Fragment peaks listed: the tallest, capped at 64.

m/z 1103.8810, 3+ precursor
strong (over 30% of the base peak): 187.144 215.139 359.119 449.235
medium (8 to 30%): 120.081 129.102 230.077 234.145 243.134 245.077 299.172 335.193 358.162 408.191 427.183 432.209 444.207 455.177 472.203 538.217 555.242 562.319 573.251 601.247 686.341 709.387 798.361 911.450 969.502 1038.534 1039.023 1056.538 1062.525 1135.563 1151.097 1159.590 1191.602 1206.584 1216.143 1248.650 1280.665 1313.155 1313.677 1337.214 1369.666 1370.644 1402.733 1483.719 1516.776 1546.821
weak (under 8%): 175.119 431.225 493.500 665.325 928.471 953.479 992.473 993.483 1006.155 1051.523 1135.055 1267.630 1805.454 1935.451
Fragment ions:
120.08,Imm-F
129.10,y1-H2O
187.14,a2
215.14,b2
230.08,internal-ND
234.15,y2
243.13,internal-EL
245.08,internal-DE
335.19,y3
358.16,internal-DEL
359.12,internal-NDE
408.19,internal-PYF
427.18,b4-NH3
431.23,y4-H2O
432.21,y4-NH3
444.21,b4
449.24,y4
472.20,internal-LNDE
555.24,b5-H2O
562.32,y5
573.25,b5
686.34,b6
709.39,y6
928.47,b8
969.50,y8
1038.53,y9-H2O
1056.54,y9
1135.06,y19 2+
1135.56,y19 2+ iso1
1159.59,y20-CH4SO 2+
1191.60,y20 2+
Interpretation: TLNDELEIIEGM(ox)KFDRGYISPYFINTSK (prob. 90%)
Elemental formula: C149H229N35O48S
Calculated mass: 3308.6275 Da
Mass error: -1.9 ppm
Intensity explained: 64%
Protein: 60 kDa heat shock protein, mitochondrial (HSPD1, P10809)
Organism: Homo sapiens
Stretches of unproven order: T1-L2, N3-D4, E7-I8, E10-I19, P21-Y22, S27-K28

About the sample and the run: The specimen is from Homo sapiens. Recorded for this sample: clinical group: histologically normal; time: fetal; material: ovary; extract: basic reversed-phase peptide fractionation; method: basic reversed-phase fractionation, LTQ Orbitrap Elite; fraction: 01. Protease for the digest: trypsin. Method used for fragmentation: HCD.